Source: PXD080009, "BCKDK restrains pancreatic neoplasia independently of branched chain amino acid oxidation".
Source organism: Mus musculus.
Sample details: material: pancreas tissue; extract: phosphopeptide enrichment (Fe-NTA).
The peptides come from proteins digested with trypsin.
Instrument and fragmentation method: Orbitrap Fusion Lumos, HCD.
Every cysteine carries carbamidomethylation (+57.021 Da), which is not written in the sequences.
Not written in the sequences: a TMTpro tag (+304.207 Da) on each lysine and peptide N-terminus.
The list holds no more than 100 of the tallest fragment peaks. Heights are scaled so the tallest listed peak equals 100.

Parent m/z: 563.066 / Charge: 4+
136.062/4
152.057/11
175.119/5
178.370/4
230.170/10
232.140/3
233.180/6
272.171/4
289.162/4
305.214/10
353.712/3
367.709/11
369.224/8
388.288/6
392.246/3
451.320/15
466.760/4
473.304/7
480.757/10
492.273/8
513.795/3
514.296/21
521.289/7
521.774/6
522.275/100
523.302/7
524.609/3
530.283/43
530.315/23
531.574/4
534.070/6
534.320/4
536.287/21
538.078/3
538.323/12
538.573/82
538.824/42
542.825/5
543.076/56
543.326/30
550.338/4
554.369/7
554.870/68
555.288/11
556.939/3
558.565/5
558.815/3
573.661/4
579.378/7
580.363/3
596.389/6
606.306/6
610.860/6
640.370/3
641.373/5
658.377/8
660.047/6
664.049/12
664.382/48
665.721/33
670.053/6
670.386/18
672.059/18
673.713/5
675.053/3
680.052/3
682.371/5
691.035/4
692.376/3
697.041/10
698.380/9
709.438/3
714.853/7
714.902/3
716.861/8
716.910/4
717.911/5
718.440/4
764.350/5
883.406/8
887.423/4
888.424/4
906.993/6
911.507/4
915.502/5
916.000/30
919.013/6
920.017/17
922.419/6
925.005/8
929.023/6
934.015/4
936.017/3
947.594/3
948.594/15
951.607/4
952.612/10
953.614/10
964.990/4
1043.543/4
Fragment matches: 451.320 [y1], 579.378 [y2], 554.870 [y4++], 392.246 [b1], 521.289 [b2], 367.709 [b4++], 480.757 [b6++], 596.389 [y5-H3PO4++], 709.438 [y7-H3PO4++], 1043.543 [b7-H3PO4], 522.275 [b7-H3PO4++], 538.573 [parent-H3PO4++++], 558.565 [parent-H2O++++], 558.815 [parent-NH3++++], 305.214 [whole tag], 538.824 [parent-H3PO4++++ M+1]
ID: SEGRPET(ph)PKQK
Assignment confidence: 99%
Theoretical neutral mass: 2248.2398 Da
Intensity explained: 33%
Backbone bonds with an ion: 7 of 10
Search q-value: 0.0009
Source protein: Nipped-B-like protein (Nipbl, Q6KCD5)
Observed mass: 2248.235 Da
Residues the ladder does not order: G3-R4, P5-E6, P8-K9